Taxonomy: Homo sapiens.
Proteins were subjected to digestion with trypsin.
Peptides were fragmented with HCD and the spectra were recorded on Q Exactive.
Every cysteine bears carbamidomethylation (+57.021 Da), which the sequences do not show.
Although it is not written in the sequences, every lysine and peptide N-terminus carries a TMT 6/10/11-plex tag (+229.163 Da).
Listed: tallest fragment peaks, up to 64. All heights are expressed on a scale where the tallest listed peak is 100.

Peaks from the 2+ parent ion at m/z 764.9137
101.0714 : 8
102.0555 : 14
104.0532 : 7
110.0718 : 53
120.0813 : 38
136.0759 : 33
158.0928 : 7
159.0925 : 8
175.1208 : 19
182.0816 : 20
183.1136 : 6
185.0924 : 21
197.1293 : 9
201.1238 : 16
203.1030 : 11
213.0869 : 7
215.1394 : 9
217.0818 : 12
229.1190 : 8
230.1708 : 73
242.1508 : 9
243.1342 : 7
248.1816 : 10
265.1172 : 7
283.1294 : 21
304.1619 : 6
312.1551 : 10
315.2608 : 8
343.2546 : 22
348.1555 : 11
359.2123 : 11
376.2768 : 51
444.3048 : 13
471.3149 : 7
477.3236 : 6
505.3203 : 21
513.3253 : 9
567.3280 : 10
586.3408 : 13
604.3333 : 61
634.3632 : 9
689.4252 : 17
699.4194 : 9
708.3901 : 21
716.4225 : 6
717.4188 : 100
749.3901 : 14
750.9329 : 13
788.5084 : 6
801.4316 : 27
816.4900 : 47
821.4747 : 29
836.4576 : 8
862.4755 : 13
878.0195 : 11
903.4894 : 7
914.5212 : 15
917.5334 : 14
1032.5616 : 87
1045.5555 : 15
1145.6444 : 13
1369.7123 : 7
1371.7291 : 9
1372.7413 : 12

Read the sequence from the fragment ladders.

A neutral mass of 1527.813 Da follows from the precursor at m/z 764.9137 with charge 2+.

b ladder (N-terminus first), start = proton (1.007):
b1 343.2546: +342.2473 = L/I with the terminal +229.16
b2 444.3048: +101.0502 = T
b3 604.3333: +160.0285 = C(+57.02)
b4 717.4188: +113.0855 = L/I
b5 816.4900: +99.0712 = V
b6 917.5334: +101.0434 = T
b7 1032.5616: +115.0282 = D
b8 1145.6444: +113.0828 = L/I
From the last b ion up to MH+ less water: 365.17 = unidentified residues

Putting the steps together: LTCLVTDL[365.17 Da]. This is not a full sequence. L is written for L/I.

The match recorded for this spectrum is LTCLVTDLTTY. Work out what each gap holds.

Gap 365.17 -> TTY (365.159)
Peptide mass: 1527.806 Da (calculated).

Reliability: very strong, 99%
Annotated peaks: imm(Y) = 136.0759 | y1+ = 182.0816 | intact tag = 230.1708 | y2-H2O+ = 265.1172 | y2+ = 283.1294 | a1+ = 315.2608 | b1+ = 343.2546 | b2+ = 444.3048 | b3+ = 604.3333 | a4+ = 689.4252 | b4+ = 717.4188 | b5+ = 816.4900 | b6+ = 917.5334 | b7+ = 1032.5616 | b8+ = 1145.6444